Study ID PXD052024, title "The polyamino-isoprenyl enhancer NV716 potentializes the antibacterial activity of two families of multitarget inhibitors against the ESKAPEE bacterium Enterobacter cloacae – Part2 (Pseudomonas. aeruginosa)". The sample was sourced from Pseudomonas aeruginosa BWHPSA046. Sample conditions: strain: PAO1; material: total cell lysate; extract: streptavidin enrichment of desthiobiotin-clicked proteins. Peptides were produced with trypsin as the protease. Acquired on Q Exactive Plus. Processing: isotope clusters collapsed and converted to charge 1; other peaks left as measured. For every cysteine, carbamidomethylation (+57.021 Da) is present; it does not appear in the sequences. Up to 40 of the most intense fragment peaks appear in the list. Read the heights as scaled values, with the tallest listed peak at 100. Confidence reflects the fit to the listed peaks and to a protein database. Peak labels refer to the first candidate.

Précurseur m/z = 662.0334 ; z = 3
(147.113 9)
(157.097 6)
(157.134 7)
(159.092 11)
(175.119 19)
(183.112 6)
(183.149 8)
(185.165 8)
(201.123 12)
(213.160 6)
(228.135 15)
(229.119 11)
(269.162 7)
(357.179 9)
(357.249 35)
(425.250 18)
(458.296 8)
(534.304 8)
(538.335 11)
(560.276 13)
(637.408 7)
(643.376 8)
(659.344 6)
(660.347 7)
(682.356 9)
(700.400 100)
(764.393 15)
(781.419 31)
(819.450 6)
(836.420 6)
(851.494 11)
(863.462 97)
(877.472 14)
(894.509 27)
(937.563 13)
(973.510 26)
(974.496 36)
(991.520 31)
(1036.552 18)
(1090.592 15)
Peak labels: 147.113: y_1, 357.249: y_3, 458.296: y_4, 643.376: y_6, 700.400: y_7, 863.462: y_8, 991.520: y_9, 1090.592: y_10, 229.119: b_2, 357.179: b_3, 682.356: b_6, 781.419: b_7, 894.509: b_8, 973.510: y_9-H2O, 974.496: y_9-NH3, 764.393: b_7-NH3, 877.472: b_8-NH3, 201.123: a_2, 157.097: int GV, 185.165: int VI-CO, 213.160: int VI, 228.135: int VQ, 269.162: int PK(carb), 425.250: int PK(carb)GV, 538.335: int PK(carb)GVI, 637.408: int PK(carb)GVIV
Top hit: VEQPK(carb)GVIVQYGGQTPLK [highly likely]
Elemental formula: C89H146N24O27
Monoisotopic mass: 1983.0789 Da
Precursor error: -0.3 ppm
Intensity explained: 80%
Protein's organism: Pseudomonas aeruginosa